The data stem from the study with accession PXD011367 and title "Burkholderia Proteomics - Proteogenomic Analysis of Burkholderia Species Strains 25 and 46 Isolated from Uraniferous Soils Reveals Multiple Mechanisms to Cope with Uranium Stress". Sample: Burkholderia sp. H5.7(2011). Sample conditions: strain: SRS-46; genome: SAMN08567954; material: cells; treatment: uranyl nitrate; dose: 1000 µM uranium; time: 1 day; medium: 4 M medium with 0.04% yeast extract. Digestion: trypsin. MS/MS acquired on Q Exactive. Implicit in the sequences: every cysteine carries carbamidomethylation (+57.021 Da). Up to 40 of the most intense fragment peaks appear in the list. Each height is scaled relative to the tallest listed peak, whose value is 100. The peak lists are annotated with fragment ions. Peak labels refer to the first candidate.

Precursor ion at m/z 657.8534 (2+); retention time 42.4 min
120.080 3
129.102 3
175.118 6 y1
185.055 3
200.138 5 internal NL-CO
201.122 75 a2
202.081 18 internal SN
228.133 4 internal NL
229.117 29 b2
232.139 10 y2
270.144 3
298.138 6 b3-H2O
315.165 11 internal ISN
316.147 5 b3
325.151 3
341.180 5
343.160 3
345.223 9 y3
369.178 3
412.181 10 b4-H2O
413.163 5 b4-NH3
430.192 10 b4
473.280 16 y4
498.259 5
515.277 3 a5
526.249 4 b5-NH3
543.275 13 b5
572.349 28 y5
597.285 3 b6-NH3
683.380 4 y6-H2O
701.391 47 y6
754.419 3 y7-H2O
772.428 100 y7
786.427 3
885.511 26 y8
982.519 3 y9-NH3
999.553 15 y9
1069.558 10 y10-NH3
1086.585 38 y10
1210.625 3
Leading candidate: DISNLAEVQLGR (0.99)
Theoretical neutral mass: 1313.6939 Da | Intensity explained: 94% | Cleavages seen: 10 of 11 | Order not shown by the fragments: D1-I2